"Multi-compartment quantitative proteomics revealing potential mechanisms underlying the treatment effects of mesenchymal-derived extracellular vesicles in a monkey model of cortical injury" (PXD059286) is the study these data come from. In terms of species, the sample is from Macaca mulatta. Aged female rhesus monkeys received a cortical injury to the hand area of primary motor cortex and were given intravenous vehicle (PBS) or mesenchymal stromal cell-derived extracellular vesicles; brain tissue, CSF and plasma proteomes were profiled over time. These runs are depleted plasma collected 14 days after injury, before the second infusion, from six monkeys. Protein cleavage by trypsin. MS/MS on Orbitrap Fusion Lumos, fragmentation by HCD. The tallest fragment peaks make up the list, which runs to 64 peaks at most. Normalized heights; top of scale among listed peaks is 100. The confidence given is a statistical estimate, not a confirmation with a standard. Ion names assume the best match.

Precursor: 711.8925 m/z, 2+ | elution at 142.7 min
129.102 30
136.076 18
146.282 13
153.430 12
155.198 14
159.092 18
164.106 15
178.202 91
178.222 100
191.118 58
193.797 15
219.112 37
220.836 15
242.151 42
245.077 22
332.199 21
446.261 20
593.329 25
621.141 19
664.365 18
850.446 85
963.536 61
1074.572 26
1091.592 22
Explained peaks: nothing assigned
Peptide call: unknown